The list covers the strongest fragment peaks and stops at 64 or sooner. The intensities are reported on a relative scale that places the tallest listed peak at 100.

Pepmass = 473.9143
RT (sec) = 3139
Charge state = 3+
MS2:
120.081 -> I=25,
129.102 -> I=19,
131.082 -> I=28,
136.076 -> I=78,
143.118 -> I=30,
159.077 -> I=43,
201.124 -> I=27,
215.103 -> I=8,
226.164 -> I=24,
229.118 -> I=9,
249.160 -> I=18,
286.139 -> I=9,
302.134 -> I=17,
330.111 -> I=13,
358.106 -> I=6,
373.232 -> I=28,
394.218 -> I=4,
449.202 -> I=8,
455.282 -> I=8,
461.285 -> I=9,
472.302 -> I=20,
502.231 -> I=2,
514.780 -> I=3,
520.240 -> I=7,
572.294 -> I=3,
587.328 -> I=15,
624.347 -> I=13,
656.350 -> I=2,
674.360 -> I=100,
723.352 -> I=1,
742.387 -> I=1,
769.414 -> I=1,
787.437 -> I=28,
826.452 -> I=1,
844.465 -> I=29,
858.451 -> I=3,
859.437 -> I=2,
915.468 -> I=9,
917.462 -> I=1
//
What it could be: {"YLDLGAYYSARK": "99%"}
PTMs: none | Bonds covered: 6 of 11 | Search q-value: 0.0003 | Protein match: NADH dehydrogenase [ubiquinone] 1 beta subcomplex subunit 10 (Ndufb10, Q9DCS9) | Precursor neutral mass: 1418.721 Da
Assigned peaks: 129.102 -> y1-H2O, 136.076 -> imm. Y, 249.160 -> a2, 286.139 -> int DLG, 461.285 -> y4, 514.780 -> y9++, 572.294 -> y10++, 624.347 -> y5, 858.451 -> y7, 915.468 -> y8

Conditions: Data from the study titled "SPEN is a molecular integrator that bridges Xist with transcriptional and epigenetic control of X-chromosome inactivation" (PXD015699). The sample was obtained from Mus musculus. Sample conditions: material: nuclear extract; extract: GFP-trap immunoprecipitate. Digestion enzyme: trypsin. These are HCD spectra acquired on Q Exactive HF-X.